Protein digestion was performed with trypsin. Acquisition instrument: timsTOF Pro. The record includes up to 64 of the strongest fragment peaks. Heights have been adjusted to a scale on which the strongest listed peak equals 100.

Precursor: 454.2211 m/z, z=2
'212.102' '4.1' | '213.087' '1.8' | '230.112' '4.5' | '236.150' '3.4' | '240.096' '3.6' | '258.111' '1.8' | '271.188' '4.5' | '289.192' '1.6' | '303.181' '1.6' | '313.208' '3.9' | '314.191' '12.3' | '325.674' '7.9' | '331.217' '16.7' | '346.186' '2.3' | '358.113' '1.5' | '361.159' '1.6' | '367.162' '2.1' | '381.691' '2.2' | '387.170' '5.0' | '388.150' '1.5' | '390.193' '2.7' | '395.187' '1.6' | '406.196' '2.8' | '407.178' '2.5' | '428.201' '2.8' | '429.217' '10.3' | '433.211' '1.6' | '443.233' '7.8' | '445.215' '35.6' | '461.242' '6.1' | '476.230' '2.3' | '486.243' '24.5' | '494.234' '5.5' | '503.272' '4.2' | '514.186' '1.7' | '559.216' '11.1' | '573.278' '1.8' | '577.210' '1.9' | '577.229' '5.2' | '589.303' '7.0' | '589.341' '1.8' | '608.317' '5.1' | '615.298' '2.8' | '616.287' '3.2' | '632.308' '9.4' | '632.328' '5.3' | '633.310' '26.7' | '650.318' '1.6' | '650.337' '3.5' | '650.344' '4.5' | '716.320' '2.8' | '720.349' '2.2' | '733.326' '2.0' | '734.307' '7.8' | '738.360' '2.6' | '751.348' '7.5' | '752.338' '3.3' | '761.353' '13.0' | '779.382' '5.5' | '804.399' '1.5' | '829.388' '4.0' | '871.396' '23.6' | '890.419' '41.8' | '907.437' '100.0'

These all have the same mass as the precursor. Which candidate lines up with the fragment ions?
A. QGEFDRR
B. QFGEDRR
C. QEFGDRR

Answer C: QEFGDRR. Matched b and y ions by option: 6 for A, 7 for B and 10 for C.

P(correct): 98%
Identified fragments:
- 331.217: y2
- 503.272: y4
- 650.337: y5
- 325.674: y5++
- 779.382: y6
- 390.193: y6++
- 258.111: b2
- 577.229: b5
- 733.326: b6
- 367.162: b6++
- 313.208: y2-H2O
- 314.191: y2-NH3
- 429.217: y3-NH3
- 486.243: y4-NH3
- 632.328: y5-H2O
- 633.310: y5-NH3
- 240.096: b2-H2O
- 387.170: b3-H2O
- 388.150: b3-NH3
- 559.216: b5-H2O
- 230.112: a2
- 445.215: prec-H2O++
- 907.437: prec
- 476.230: int. FGDR